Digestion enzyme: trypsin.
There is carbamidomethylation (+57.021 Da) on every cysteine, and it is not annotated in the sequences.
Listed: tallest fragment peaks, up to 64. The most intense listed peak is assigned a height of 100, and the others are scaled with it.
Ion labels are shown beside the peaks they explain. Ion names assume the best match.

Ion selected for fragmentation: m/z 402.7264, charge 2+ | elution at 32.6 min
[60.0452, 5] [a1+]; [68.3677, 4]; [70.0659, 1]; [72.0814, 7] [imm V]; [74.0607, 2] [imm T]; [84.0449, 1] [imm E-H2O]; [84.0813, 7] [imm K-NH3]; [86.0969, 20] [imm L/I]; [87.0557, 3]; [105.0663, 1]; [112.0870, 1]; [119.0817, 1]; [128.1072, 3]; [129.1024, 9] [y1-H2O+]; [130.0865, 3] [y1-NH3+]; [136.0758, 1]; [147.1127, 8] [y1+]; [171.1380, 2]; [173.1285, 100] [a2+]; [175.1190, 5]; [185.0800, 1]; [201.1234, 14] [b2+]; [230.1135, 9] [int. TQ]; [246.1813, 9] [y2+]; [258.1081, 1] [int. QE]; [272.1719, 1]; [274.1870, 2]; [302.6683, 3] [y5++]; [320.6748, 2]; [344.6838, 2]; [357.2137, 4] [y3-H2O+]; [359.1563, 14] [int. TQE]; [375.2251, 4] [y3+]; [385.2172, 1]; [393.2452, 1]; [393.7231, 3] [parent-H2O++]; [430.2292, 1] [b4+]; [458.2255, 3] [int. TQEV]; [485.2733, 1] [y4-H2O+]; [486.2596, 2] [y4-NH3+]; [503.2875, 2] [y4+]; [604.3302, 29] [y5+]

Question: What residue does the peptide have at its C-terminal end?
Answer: It is lysine (K).

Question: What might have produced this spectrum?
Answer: SITQEVK
Reliability: high

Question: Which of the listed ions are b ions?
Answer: b2 and b4.